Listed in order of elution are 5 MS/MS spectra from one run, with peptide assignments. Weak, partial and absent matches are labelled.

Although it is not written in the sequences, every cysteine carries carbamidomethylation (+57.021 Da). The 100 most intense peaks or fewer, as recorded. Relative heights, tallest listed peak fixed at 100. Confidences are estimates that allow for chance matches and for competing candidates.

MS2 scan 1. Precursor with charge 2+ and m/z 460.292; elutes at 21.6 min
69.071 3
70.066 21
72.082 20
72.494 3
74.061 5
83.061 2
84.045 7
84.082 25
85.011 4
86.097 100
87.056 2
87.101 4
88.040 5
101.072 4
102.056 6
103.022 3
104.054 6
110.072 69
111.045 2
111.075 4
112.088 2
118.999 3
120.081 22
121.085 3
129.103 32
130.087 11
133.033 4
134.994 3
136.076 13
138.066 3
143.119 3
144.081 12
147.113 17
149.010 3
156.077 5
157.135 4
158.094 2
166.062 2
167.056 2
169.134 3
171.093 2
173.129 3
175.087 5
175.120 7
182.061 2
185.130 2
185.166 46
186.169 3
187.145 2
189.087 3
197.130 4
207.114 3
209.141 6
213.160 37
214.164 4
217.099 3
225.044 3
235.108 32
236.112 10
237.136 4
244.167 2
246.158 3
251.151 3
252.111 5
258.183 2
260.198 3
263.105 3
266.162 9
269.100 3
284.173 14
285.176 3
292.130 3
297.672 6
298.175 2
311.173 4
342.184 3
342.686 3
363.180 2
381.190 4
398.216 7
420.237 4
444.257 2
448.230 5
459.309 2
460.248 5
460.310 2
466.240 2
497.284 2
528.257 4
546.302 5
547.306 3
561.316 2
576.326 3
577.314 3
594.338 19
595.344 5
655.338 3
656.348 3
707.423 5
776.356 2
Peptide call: IVIPVNHK, probability 0.95
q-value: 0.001
Annotation:
immonium P	70.066
immonium V	72.082
immonium K-NH3	84.082
immonium L/I	86.097
immonium N	87.056
immonium L/I isotope	87.101
immonium H	110.072
immonium H isotope	111.075
y1-H2O+	129.103
y1-NH3+	130.087
y1+	147.113
internal PV-CO	169.134
a2+	185.166
a2+ isotope	186.169
internal PV	197.130
b2+	213.160
b2+ isotope	214.164
internal NH	252.111
y2-H2O+	266.162
y2+	284.173
y2+ isotope	285.176
y5++	297.672
y5++ isotope	298.175
internal PVN	311.173
y3-NH3+	381.190
y3+	398.216
internal PVNH	448.230
y4+	497.284
y5-NH3+	577.314
y5+	594.338
y5+ isotope	595.344
y6+	707.423

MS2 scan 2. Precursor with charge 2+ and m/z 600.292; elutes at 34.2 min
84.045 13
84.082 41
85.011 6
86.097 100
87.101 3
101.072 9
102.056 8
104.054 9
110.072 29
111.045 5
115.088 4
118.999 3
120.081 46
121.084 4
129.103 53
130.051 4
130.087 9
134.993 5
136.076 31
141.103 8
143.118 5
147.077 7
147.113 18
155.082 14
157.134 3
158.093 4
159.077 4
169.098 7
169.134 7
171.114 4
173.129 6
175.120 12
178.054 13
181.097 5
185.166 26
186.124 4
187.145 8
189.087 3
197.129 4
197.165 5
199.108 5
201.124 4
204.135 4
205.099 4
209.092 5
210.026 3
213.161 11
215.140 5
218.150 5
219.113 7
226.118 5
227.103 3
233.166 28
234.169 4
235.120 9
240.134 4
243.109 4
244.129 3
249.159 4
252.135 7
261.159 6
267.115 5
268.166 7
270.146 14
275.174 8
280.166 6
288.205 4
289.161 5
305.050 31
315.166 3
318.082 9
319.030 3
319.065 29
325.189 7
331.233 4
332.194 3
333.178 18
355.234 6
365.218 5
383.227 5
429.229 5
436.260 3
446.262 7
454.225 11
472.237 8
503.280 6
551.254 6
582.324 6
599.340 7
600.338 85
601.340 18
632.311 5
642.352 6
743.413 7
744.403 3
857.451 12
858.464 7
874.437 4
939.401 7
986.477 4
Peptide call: unidentified

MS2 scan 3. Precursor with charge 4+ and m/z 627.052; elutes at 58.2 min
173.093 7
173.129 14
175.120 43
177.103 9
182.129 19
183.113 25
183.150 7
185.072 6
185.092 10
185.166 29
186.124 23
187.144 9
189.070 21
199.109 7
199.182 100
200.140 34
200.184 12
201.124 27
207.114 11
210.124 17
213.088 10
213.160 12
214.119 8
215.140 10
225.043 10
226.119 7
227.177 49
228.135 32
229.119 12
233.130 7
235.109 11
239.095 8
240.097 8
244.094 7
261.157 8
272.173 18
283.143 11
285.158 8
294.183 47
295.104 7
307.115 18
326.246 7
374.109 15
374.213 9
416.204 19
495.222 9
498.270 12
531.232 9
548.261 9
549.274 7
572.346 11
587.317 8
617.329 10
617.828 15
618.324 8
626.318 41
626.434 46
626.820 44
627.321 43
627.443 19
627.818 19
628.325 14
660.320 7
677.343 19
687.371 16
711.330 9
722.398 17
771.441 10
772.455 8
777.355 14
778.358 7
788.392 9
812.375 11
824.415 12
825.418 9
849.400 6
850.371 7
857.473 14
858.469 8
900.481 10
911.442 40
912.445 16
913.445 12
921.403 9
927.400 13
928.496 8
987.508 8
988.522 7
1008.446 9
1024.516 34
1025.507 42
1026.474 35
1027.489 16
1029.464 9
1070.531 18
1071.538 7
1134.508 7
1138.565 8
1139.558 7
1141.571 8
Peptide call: MGINVEMSHHEVAPGQHEIDFK, probability 0.65
Annotation:
b2+	189.070
y2+	294.183
b4+	416.204
y6+	788.392
y9+	1070.531
y9+ isotope	1071.538
y10+	1141.571

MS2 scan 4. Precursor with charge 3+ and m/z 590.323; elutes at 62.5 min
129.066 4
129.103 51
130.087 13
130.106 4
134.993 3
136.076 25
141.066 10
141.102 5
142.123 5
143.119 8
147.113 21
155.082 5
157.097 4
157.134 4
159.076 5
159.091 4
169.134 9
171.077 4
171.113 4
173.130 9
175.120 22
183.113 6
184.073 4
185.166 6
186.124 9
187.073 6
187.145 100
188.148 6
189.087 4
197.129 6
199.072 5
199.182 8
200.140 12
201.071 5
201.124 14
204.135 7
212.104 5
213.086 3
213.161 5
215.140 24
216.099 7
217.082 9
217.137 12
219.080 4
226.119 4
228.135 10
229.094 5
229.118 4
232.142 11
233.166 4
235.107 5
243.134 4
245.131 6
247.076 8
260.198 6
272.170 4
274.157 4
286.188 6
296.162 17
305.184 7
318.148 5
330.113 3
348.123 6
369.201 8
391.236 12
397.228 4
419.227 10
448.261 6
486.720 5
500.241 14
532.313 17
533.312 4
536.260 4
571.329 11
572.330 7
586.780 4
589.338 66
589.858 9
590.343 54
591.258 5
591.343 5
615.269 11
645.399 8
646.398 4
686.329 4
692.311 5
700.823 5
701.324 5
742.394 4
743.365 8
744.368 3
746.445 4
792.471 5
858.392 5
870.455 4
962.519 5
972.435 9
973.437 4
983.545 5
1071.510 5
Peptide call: GKYATIQTNFILNTGK, probability 0.90
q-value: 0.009
Annotation:
y1-H2O+	129.103
y1-NH3+	130.087
y1-H2O+ isotope	130.106
immonium Y	136.076
y1+	147.113
b2+	186.124
y2+	204.135
y3+	305.184
y4+	419.227
y5+	532.313
y5+ isotope	533.312
y6+	645.399
y6+ isotope	646.398
y7+	792.471

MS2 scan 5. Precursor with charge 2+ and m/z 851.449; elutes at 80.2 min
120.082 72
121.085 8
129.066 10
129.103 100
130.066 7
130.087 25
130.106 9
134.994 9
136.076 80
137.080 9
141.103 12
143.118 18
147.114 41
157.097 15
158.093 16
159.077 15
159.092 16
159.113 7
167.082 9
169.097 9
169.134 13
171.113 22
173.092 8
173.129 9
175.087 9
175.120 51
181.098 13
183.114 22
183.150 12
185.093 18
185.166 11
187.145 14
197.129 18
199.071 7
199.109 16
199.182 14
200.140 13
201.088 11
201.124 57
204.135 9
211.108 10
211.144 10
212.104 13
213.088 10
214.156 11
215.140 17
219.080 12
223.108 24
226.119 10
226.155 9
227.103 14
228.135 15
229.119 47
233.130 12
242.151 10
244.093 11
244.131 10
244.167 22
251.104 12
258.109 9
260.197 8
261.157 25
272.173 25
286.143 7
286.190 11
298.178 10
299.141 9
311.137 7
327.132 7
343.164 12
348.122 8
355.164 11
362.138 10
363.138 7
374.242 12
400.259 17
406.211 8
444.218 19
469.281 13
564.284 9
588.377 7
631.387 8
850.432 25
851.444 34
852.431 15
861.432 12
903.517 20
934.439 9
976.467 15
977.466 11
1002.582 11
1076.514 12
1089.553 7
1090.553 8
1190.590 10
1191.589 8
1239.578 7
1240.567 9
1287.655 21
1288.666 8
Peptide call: EVIDNEVSVETLINK, probability 0.90
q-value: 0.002; Species: Kuenenia stuttgartiensis
Annotation:
y1-H2O+	129.103
y1-NH3+	130.087
y1-H2O+ isotope	130.106
y1+	147.114
a2+	201.124
b2-H2O+	211.108
b2+	229.119
y2-NH3+	244.131
y2+	261.157
y3+	374.242
y5+	588.377
y8+	903.517
y9+	1002.582

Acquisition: Organisms in this study: Candidatus Kuenenia stuttgartensis and Candidatus Brocadia sapporoensis. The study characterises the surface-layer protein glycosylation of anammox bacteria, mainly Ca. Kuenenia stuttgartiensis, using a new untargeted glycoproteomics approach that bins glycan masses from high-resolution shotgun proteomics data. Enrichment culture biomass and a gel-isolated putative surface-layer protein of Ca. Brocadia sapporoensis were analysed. Enzyme: trypsin. The mass spectrometer used was Q Exactive, with HCD as the fragmentation method.